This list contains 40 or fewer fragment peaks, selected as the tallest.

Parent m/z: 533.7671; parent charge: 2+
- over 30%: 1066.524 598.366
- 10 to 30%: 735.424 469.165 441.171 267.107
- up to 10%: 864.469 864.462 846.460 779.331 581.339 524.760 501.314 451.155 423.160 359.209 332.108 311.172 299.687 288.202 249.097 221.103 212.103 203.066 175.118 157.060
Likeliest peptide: SDEHPNVIR - 0.99
Chemical formula: C44H71N15O16 | Precursor error: -0.6 ppm | Cleavages seen: 6 of 8 | Protein: Serine/threonine-protein kinase/endoribonuclease IRE1 (ERN1, O75460) | Cleavage: one end was not made by the enzyme
Peak identities:
598.366  y5
1066.524  prec
735.424  y6
441.171  a4
469.165  b4
267.107  int(EH)
864.469  y7
175.118  y1
249.097  int(EH-H2O)
846.460  y7-H2O
311.172  int(PNV)
203.066  b2
779.331  b7
501.314  y4
581.339  y5-NH3
524.760  prec-H2O^2
212.103  int(PN)
299.687  y5^2
288.202  y2
332.108  b3
451.155  b4-H2O

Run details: The sample was prepared from Homo sapiens. The sample: strain: LS174T; material: colon epithelial cell line. The digest was prepared with trypsin. Data acquired on Q Exactive. Where isotope peaks gave a fragment's charge, it was converted to its singly charged m/z.